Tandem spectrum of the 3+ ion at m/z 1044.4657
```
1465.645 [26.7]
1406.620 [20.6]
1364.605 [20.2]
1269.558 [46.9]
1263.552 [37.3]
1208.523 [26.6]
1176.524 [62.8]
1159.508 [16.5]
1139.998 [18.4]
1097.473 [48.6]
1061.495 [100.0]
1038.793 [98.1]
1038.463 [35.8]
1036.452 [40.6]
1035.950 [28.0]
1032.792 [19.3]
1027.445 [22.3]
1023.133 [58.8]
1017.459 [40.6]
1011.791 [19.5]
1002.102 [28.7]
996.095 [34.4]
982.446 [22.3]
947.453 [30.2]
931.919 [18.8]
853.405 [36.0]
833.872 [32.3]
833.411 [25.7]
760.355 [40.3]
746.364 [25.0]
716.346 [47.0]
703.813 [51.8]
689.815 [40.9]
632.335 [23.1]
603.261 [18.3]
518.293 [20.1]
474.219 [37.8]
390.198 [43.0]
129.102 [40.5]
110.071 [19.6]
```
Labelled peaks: 390.20 y3; 518.29 y4; 632.34 y5; 833.41 y7; 947.45 y8; 1061.50 y9; 1176.52 y10; 1263.55 y11; 1364.61 y12; 1465.65 y13; 931.92 y16(2+); 1140.00 y20(2+); 1208.52 y21(2+); 474.22 b4; 603.26 b5; 716.35 b6; 853.41 b7; 982.45 b8; 1097.47 b9; 1269.56 b11; 1406.62 b12; 703.81 b12(2+); 760.36 b13(2+); 833.87 b14(2+); 1035.95 b18(2+); 129.10 y1-18; 1027.45 b18-17(2+); 1023.13 p-64(3+); 1038.46 p-18(3+); 1038.79 p-17(3+); 110.07 imm. H; 1036.45 b18(2+) isotope
Proposed sequence: KTEDEIHEDTAHLM[Oxidation]TTSN[Deamidated]NNSNNKNEK
Match probability: 98%
Also possible: none in contention
Formula: C124H199N39O54S
Error: +0.2 ppm
Intensity explained: 84%
Cleavages seen: 19 of 26
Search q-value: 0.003
Protein: Shugoshin (SGO1, Q08490)

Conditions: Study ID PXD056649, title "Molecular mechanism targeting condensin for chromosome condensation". The sample was taken from Saccharomyces cerevisiae. Conditions of this sample: material: recombinant Sgo1 (350-590) with Ycg1 (6-932, delta 499-555)-Brn1 (384-529); treatment: BS3 crosslinking; extract: gel band, trypsin digest. The proteins were cleaved with trypsin. Instrument of acquisition: Orbitrap Fusion Lumos.